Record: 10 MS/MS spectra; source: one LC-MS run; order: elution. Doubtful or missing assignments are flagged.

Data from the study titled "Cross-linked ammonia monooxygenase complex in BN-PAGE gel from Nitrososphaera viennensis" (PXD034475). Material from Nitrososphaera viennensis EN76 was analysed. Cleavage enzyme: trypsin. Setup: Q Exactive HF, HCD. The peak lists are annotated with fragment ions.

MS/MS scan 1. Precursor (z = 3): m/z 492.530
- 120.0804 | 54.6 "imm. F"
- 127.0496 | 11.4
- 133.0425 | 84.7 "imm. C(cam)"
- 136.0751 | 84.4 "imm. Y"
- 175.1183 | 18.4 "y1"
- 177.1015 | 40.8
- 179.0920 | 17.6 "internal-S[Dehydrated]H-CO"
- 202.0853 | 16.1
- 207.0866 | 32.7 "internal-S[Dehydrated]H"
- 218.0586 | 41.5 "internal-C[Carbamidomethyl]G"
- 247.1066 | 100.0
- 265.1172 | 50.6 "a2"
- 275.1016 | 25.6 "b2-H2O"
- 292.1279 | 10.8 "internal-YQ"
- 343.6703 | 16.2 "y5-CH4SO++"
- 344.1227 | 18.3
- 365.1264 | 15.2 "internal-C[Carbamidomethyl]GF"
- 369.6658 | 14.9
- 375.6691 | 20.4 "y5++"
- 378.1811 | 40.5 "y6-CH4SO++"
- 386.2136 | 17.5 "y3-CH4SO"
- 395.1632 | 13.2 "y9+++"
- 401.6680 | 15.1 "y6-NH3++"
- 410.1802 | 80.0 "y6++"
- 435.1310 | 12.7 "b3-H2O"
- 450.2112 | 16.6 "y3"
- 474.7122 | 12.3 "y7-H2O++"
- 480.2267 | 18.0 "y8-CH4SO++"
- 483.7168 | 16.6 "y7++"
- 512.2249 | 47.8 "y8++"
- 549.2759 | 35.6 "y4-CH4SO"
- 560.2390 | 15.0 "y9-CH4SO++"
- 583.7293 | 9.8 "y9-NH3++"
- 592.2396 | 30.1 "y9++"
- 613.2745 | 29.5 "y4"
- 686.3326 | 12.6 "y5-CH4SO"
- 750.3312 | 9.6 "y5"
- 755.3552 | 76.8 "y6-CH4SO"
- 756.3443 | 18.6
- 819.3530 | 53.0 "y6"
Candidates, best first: {"EYC[Carbamidomethyl]GFS[Dehydrated]HYQM[Oxidation]R": "good, 90%"}
Modified residues: carbamidomethylation on C3, dehydration on S6 and oxidation on M10
Molecular formula: C64H86N18O19S2
Monoisotopic mass: 1474.5758 Da

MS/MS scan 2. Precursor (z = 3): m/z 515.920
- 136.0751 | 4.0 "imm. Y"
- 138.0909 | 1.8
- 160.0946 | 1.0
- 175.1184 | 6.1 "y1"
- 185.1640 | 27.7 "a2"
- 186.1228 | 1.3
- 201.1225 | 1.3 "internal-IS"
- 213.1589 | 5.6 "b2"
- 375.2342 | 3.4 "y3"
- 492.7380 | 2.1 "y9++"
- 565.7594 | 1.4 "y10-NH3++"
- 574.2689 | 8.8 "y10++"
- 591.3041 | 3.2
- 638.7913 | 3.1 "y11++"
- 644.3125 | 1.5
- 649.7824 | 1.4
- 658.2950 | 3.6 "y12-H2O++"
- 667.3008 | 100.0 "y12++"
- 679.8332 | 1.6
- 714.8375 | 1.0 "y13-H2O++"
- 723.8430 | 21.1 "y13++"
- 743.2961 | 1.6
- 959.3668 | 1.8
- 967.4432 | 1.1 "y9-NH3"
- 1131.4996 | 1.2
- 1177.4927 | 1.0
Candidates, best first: {"VIGEYTAAQSEISR plus a sodium ion in place of a proton (+21.982 Da), site not determined": "good, 90%"}

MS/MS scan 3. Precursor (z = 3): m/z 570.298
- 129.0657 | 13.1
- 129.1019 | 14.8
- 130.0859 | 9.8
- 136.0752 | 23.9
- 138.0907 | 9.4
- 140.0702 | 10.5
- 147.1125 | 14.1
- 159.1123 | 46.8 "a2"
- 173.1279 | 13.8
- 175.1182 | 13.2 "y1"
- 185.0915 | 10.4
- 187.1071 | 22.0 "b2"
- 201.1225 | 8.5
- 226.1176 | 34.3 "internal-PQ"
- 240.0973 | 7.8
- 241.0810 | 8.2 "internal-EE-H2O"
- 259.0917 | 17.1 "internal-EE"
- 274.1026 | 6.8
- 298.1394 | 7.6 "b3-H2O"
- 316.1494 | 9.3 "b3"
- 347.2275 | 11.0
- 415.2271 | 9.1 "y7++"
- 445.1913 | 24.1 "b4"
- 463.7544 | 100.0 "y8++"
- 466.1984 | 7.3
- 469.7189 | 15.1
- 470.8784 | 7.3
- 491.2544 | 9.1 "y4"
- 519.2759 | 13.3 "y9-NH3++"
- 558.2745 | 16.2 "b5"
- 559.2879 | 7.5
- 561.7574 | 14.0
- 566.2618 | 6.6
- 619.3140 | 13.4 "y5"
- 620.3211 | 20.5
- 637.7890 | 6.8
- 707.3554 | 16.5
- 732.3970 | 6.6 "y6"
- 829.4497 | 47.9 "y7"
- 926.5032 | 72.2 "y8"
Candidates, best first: {"SVEEIPQPPLQQSTR": "firm, 99%"}
Modified residues: none
Molecular formula: C73H121N21O26
Monoisotopic mass: 1707.8792 Da

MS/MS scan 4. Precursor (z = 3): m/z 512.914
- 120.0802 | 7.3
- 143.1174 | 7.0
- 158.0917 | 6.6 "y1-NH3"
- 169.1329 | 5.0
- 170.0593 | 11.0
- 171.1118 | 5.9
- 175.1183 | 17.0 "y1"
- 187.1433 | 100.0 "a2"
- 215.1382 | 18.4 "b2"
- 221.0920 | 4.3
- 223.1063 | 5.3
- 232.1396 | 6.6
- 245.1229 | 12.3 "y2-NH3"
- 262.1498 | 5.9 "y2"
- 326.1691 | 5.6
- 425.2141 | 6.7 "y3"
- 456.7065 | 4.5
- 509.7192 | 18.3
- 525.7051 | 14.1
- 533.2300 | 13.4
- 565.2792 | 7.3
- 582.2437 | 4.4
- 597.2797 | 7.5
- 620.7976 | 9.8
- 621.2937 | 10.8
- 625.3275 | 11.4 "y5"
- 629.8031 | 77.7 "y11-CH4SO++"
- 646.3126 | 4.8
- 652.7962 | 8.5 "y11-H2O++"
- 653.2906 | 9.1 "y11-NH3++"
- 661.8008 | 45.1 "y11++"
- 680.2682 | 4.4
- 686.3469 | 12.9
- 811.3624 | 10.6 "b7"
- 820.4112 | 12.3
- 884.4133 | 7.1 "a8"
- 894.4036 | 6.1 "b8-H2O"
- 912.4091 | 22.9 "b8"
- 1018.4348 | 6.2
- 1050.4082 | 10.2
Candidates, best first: {"TIEM[Oxidation]LANTISYSR and a sodium ion in place of a proton (+21.982 Da), position not fixed by the fragments": "good, 90%"}

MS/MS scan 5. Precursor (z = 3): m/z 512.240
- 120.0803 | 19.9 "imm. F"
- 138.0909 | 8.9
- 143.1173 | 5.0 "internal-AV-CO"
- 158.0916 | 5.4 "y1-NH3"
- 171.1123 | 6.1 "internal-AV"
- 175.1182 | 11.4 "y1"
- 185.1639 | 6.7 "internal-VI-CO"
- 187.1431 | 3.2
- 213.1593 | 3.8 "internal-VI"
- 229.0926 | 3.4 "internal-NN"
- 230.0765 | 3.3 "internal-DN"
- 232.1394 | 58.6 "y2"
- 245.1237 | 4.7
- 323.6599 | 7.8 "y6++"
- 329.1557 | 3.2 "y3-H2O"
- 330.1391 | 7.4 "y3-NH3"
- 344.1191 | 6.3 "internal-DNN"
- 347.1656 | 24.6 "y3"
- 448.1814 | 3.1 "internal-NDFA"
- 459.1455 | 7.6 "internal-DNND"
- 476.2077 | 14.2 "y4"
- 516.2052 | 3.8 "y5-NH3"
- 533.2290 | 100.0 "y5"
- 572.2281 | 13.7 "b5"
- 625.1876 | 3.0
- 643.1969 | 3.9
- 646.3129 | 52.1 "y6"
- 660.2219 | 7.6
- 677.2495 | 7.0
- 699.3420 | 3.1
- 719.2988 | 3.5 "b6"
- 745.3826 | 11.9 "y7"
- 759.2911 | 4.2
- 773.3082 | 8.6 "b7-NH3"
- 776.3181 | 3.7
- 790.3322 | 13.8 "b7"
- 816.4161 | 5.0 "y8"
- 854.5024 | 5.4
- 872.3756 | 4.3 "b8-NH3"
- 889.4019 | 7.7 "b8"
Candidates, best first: {"IDNNDFAVIGEN[Deamidated]GR": "firm, 99%"}
Modified residues: deamidation on N12
Molecular formula: C64H99N19O25
Monoisotopic mass: 1533.7060 Da

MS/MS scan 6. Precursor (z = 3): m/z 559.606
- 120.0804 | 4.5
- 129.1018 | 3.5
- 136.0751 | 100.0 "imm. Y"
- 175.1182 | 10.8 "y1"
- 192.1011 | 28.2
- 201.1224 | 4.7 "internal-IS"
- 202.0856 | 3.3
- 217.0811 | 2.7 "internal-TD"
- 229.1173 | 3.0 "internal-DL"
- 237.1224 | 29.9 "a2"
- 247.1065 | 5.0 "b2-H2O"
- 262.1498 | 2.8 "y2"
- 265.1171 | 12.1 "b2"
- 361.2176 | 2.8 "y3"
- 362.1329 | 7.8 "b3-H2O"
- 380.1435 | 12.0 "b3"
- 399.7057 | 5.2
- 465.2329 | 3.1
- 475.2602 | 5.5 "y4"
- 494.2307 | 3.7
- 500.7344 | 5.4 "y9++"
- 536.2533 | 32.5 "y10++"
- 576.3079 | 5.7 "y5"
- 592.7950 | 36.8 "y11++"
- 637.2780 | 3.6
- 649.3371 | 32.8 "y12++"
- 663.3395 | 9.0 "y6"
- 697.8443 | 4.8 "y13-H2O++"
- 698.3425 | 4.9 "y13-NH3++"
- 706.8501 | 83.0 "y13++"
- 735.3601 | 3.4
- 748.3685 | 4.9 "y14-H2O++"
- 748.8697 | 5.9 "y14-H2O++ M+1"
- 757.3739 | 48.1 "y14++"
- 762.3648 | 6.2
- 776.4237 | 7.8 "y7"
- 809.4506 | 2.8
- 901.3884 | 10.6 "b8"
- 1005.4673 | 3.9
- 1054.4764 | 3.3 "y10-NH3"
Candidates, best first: {"YTDLIASDISTNVSR and a sodium ion in place of a proton (+21.982 Da), position not fixed by the fragments": "good, 90%"}

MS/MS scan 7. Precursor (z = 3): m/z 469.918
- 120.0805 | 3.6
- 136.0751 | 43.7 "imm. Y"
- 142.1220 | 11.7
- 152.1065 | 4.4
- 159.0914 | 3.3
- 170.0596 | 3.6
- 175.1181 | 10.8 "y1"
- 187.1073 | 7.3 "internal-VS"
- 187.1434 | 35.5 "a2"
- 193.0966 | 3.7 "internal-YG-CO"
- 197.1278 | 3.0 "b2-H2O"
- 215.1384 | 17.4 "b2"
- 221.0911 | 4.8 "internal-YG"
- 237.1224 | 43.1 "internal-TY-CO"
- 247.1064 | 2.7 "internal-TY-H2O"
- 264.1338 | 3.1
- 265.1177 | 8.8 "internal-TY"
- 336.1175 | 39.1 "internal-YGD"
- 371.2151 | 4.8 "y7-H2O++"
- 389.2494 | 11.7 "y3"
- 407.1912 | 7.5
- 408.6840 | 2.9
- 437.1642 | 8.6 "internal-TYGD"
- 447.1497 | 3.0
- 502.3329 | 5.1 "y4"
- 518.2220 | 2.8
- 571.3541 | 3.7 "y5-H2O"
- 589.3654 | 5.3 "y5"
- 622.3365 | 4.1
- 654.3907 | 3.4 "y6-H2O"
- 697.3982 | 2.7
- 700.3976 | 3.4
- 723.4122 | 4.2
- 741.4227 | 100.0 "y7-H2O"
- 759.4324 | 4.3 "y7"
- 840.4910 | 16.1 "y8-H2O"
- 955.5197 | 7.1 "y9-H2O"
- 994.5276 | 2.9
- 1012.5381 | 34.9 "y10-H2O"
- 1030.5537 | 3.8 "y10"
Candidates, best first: {"ITYGDVST[Dehydrated]SITLR": "fair, 80%", "ITYGDVS[Dehydrated]TSITLR": "speculative, 5%"}

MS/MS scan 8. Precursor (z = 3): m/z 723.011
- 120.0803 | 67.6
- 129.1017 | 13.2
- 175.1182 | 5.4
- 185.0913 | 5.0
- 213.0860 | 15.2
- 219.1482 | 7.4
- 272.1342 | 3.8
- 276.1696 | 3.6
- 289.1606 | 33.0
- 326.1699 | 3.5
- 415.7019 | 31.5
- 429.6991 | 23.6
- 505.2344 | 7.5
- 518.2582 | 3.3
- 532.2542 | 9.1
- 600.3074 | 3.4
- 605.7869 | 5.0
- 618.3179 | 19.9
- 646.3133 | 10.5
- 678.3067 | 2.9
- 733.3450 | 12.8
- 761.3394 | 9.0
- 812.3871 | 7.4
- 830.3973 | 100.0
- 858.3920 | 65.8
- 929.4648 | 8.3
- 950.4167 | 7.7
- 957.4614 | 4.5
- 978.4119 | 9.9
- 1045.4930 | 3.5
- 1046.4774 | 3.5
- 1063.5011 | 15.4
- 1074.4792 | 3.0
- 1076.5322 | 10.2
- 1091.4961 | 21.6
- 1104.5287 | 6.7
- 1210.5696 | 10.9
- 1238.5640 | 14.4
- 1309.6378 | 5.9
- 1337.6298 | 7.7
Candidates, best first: unidentified

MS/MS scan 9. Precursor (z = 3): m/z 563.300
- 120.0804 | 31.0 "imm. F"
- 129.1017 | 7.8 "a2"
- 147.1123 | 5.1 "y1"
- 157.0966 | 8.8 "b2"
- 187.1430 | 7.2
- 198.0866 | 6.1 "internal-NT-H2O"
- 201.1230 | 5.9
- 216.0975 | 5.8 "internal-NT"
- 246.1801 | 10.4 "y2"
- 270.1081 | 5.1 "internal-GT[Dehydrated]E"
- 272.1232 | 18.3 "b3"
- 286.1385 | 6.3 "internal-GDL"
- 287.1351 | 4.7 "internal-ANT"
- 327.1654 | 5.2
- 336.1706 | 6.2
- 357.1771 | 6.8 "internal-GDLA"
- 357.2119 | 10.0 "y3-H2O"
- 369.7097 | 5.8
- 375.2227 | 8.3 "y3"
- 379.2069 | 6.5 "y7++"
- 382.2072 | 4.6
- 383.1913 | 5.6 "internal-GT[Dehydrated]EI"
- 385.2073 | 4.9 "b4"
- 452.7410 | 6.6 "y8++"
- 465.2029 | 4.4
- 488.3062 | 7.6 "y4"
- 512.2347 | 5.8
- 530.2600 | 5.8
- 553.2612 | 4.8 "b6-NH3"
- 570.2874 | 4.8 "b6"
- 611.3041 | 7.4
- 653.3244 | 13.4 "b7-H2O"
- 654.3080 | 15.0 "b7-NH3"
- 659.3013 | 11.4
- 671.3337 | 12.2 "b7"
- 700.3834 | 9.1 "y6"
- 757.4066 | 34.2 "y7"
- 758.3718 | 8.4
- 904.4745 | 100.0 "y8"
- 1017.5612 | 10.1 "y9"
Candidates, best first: {"VGDLANTIFGT[Dehydrated]EIEVK": "tentative, 55%", "VGDLANTIFGTE[Dehydrated]IEVK": "speculative, 35%"}

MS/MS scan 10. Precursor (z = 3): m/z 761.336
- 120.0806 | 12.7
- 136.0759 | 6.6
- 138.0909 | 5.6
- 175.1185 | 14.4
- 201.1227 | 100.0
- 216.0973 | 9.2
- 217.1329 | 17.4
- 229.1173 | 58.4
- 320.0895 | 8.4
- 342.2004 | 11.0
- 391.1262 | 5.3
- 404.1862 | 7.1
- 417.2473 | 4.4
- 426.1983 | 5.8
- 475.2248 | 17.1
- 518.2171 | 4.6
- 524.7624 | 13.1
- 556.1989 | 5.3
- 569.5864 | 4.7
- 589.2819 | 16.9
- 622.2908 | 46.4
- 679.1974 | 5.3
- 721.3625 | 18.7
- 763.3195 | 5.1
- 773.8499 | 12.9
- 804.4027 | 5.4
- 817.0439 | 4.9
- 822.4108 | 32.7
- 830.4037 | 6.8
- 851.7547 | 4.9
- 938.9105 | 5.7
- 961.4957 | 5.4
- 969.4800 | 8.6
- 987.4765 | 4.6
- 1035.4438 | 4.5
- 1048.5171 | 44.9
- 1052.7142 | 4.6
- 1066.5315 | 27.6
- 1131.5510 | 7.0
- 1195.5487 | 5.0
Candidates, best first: unidentified